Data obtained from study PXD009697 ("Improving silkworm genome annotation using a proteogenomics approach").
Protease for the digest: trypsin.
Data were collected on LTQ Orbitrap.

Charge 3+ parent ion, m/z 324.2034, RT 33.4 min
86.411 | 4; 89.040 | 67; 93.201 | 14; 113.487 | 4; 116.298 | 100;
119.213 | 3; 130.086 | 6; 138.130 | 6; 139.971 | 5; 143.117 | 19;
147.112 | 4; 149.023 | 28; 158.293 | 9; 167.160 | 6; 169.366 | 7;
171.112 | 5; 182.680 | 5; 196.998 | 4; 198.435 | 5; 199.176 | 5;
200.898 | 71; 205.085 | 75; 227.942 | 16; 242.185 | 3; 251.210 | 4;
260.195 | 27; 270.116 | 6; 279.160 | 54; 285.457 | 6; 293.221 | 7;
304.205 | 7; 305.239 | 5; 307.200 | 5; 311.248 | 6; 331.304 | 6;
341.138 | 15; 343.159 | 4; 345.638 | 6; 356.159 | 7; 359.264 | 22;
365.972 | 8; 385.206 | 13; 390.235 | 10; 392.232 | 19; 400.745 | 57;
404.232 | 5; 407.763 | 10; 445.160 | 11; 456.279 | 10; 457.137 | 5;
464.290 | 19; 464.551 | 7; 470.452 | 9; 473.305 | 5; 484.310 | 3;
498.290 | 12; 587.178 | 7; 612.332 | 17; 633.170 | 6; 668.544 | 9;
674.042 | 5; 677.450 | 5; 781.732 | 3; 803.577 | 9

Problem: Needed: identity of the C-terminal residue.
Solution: K = lysine.

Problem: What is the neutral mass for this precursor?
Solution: The value is 969.588 Da, the product of (m/z − 1.00728) and 3.

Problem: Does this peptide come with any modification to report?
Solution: No modification to report.

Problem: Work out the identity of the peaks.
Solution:
  130.09 y(1)-NH3
  143.12 a(2)
  147.11 y(1)
  171.11 b(2)
  242.19 a(3)
  260.20 y(2)
  343.16 internal DLN
  359.26 y(3)
  385.21 b(4)
  392.23 y(7)-NH3 2+
  400.75 y(7) 2+
  456.28 y(4)-NH3
  473.31 y(4)
  498.29 b(5)
  612.33 b(6)

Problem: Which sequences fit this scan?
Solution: GLVDLNVLK
Est. probability: 99%

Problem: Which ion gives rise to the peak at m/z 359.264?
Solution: The peak at m/z 359.264 comes from y(3), that is, the last 3 residues (VLK), charge 1+.